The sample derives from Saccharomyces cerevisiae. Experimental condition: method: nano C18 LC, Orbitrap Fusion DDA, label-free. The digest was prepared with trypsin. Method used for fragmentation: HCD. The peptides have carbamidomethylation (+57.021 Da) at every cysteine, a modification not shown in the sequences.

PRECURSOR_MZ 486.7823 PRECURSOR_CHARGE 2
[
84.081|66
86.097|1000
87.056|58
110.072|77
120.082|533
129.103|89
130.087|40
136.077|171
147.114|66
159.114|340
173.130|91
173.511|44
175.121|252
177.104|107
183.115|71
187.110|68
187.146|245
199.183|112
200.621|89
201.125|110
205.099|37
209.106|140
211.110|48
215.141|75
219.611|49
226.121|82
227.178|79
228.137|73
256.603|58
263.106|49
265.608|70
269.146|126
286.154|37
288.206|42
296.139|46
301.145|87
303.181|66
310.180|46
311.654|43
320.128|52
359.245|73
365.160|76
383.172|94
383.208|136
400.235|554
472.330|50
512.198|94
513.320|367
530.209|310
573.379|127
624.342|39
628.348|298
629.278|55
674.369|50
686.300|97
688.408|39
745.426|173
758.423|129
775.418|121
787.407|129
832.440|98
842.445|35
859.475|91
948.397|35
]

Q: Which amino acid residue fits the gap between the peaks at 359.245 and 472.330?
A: Difference 113.085, in line with leucine or isoleucine (L/I) (residue mass 113.084).

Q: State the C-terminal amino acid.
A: R = arginine.

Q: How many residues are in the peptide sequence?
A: Length: 9 residues.

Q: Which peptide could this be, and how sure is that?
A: LNGDTLALR
Confidence in the match: 0.99

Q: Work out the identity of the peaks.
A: 86.097 -> immonium L/I, 175.121 -> y1, 745.426 -> y7, 573.379 -> y5, 859.475 -> y8, 359.245 -> y3, 228.137 -> b2, 87.056 -> immonium N, 472.330 -> y4, 211.110 -> b2-NH3, 288.206 -> y2, 688.408 -> y6, 842.445 -> y8-NH3

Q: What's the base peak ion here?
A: The ion immonium L/I gives the peak at m/z 86.097; it corresponds to the immonium ion of leucine or isoleucine.

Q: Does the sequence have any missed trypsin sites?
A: It has none.